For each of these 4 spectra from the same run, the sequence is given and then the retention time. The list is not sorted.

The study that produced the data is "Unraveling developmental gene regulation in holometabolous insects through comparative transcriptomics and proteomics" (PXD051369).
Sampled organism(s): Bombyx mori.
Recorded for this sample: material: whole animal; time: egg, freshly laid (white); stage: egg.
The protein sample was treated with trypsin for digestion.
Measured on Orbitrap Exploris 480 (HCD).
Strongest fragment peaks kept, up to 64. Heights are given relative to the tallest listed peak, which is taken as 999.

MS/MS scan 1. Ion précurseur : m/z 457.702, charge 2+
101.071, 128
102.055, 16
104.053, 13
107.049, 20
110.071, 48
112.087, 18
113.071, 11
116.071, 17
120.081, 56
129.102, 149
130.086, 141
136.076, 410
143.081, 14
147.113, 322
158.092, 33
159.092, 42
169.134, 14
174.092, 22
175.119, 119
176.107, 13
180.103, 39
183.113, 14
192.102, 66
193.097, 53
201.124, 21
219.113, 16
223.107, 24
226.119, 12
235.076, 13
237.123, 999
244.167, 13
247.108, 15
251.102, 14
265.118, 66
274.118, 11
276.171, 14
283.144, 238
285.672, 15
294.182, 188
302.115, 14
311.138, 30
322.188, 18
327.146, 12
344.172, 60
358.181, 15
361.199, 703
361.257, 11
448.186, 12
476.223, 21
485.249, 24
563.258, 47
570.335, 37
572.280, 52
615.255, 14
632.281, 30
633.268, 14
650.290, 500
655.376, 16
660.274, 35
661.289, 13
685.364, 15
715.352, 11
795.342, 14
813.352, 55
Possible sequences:
1) TYSSDWR [99%]
Fragment matches: y1 +R at 175.119, y2 +W at 361.199, y3 +D at 476.223, y4 +S at 563.258, y5 +S at 650.290, y6 +Y at 813.352, b2 +TY at 265.118, y1-17 at 158.092, y2-17 at 344.172, y5-18 at 632.281, y5-17 at 633.268, y6-18 at 795.342, b2-18 at 247.108, a2 at 237.123, YS-28 internal at 223.107, YS internal at 251.102, DW-28 internal at 274.118, DW internal at 302.115, R-17 immonium at 112.087, Y immonium at 136.076, W immonium at 159.092
RT (min): 40.0

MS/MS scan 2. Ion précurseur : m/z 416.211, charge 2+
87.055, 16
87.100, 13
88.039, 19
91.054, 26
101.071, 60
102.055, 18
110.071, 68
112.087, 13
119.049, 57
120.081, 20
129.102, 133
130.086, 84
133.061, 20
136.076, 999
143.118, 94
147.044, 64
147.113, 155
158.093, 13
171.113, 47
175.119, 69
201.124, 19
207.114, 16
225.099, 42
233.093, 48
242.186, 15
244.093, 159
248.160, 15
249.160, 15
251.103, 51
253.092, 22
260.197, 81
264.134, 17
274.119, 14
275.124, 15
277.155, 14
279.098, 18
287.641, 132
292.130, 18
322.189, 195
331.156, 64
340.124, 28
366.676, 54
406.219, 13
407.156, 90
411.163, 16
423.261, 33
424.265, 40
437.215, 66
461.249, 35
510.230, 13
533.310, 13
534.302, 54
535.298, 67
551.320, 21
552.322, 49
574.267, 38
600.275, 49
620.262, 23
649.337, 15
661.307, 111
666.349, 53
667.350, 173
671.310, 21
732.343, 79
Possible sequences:
1) VASHDFR [99%]
Fragment matches: y1 +R at 175.119, y2 +F at 322.189, y3 +D at 437.215, y4^2+ +H at 287.641, y5 +S at 661.307, y5^2+ at 331.156, y6 +A at 732.343, y6^2+ at 366.676, b2 +VA at 171.113, b5 +SHD at 510.230, y1-17 at 158.093, a2 at 143.118, SHD internal at 340.124, ASHD internal at 411.163, D immonium at 88.039, H immonium at 110.071, R-17 immonium at 112.087, F immonium at 120.081
RT (min): 39.6

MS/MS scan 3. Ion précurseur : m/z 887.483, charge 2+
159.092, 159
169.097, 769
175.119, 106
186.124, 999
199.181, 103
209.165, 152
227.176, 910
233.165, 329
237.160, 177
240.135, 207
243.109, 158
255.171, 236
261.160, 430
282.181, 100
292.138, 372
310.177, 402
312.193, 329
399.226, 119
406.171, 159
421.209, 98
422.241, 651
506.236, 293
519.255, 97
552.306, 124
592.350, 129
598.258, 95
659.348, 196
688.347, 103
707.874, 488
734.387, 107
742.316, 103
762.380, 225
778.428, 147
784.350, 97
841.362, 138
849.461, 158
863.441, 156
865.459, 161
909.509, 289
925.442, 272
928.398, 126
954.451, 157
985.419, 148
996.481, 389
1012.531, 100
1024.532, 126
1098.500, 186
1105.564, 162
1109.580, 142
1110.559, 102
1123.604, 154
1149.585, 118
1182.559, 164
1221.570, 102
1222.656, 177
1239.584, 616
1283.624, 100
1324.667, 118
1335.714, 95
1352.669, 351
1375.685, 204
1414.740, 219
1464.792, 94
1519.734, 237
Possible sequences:
1) FLVPH(cam)VDPFILEYK [90%]
Fragment matches: y2 +YK at 310.177, y4 +LE at 552.306, y7 +PFI at 909.509, y8 +D at 1024.532, y9 +V at 1123.604, y10^2+ +H(cam) at 659.348, y11 +P at 1414.740, y11^2+ at 707.874, b2 +FL at 261.160, b7 at 865.459, b9 +PF at 1109.580, b10 +I at 1222.656, b12 +LE at 1464.792, y3-18 at 421.209, a2 at 233.165, PH(cam)VD internal at 506.236
RT (min): 109.2

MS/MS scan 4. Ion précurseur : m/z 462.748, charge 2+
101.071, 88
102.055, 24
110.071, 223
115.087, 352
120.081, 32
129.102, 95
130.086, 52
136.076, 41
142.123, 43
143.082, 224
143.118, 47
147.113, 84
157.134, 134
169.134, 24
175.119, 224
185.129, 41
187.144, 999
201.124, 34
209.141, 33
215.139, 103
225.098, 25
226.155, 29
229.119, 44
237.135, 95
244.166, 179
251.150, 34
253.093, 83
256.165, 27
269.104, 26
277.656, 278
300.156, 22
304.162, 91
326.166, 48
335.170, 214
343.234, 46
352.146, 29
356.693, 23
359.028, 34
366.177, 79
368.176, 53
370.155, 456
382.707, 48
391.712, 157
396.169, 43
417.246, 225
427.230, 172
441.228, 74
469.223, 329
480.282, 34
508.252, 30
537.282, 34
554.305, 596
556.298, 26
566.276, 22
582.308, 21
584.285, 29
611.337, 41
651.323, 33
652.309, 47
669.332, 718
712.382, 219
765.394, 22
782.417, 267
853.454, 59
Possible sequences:
1) AAIDHLER [99%]
Fragment matches: y1 +R at 175.119, y2 +E at 304.162, y3 +L at 417.246, y4 +H at 554.305, y4^2+ at 277.656, y5 +D at 669.332, y5^2+ at 335.170, y6 +I at 782.417, y6^2+ at 391.712, y7 +A at 853.454, y7^2+ at 427.230, b2 +AA at 143.082, b3 +I at 256.165, b5 +DH at 508.252, y4-17 at 537.282, y5-18 at 651.323, y5-17 at 652.309, y5-18^2+ at 326.166, y6-17 at 765.394, y6-18^2+ at 382.707, a2 at 115.087, AI-28 internal at 157.134, AI internal at 185.129, ID-28 internal at 201.124, DH-28 internal at 225.098, ID internal at 229.119, HL internal at 251.150, DH internal at 253.093, AID internal at 300.156, IDH internal at 366.177, E immonium at 102.055, H immonium at 110.071
RT (min): 46.4